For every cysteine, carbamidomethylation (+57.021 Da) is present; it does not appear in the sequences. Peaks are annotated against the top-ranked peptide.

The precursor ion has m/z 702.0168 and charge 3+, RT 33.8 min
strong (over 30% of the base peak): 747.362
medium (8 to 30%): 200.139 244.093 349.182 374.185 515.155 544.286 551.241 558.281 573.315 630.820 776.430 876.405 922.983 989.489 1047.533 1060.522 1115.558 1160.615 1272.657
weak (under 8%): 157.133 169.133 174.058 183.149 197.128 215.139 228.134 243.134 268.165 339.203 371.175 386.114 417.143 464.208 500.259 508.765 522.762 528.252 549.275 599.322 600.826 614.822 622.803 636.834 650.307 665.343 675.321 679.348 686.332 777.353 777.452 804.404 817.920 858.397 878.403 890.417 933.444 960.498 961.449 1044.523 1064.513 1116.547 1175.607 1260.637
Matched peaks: int PV-CO at 169.133; int PV at 197.128; int IE-CO at 215.139; int IE at 243.134; int PGL at 268.165; int PGLA at 339.203; y3 at 349.182; b3 at 371.175; y7^2+ at 374.185; y4 at 464.208; b9^2+ at 522.762; b10-H2O^2+ at 549.275; y5 at 551.241; b10^2+ at 558.281; b11^2+ at 614.822; y6 at 650.307; b12^2+ at 679.348; y7 at 747.362; b6 at 777.353; y8-H2O at 858.397; y8 at 876.405; y9 at 989.489; b9 at 1044.523; y10 at 1060.522; b10 at 1115.558
Best candidate: CPIDKYPGLAIEPVSDSSR
Probability correct: 0.99
Modifications: only the fixed ones | Explained intensity: 54% | From protein: NECAP PHear domain-containing protein (NEZAVI_LOCUS7138, A0A9P0H8B3) | Protein positions: 69-87 | Precursor neutral mass: 2103.029 Da | Stretches of unproven order: C1-I3, D4-Y6, P7-L9, S17-R19

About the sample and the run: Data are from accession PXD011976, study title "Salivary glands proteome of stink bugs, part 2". The sample originates from Nezara viridula. The sample: material: salivary glands; sex and stage: mature female; extract: soluble protein extract, trypsin digest. Proteins were cut into peptides with trypsin. The data come from Q Exactive Plus.